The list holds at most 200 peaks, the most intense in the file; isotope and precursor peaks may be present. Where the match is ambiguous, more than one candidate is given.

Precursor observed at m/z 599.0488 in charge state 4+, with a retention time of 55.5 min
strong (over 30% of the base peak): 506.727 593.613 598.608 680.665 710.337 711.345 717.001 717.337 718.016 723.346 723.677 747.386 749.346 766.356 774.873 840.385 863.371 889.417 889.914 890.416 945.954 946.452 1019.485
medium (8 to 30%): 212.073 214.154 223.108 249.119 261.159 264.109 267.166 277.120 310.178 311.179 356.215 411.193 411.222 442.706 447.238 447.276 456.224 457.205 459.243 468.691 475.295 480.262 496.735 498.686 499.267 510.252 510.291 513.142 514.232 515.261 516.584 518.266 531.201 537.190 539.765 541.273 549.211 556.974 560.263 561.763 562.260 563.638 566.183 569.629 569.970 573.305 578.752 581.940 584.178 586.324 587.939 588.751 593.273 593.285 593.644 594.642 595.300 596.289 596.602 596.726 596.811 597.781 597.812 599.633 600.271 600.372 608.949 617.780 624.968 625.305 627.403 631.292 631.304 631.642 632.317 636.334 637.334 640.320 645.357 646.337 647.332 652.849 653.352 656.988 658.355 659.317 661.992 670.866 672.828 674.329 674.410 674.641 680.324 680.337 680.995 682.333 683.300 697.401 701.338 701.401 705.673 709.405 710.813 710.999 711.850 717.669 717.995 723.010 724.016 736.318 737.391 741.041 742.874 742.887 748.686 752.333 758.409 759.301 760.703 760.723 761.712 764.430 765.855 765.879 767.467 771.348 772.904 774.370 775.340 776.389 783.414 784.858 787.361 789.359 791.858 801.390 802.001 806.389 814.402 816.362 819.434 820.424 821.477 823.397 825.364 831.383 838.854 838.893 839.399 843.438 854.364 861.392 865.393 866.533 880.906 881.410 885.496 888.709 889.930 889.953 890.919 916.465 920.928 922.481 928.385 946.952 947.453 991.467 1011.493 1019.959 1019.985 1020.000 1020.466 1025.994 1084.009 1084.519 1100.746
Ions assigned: 310.18: y2, 447.24: y3, 863.37: y6, 991.47: y7, 617.78: y9++, 710.34: y11++, 774.37: y12++, 516.58: y12+++, 838.89: y13++, 889.42: y14++, 593.27: y14+++, 945.95: y15++, 1019.49: y16++, 510.25: y16++++, 1084.01: y17++, 723.01: y17+++, 760.70: y18+++, 356.22: b3, 637.33: b11++, 916.47: b15++, 672.83: y10-H2O++, 701.34: y11-H2O++, 765.86: y12-NH3++, 880.91: y14-NH3++, 839.40: y13++ isotope, 881.41: y14-NH3++ isotope, 889.91: y14++ isotope, 890.42: y14++ 2nd isotope, 890.92: y14++ 3rd isotope, 946.45: y15++ isotope, 946.95: y15++ 2nd isotope, 947.45: y15++ 3rd isotope, 1019.99: y16++ isotope, 1084.52: y17++ isotope
Top hit: LLEFLTEQGKNEKDWDHYK
How sure: very strong, 99%
Not ruled out: n/a
Formula: C109H161N27O34
Share of listed intensity explained: 24%
Backbone bonds with an ion: 15 of 18
Precursor neutral mass: 2392.166 Da
Order not fixed by the main ion series: G9-K10, D14-W15, Y18-K19

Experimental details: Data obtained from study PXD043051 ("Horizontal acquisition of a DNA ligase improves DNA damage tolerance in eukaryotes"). The sample derives from Adineta vaga. Sample details: material: whole animal soluble protein extract. The sample was digested using trypsin. The peptides were measured on timsTOF Pro.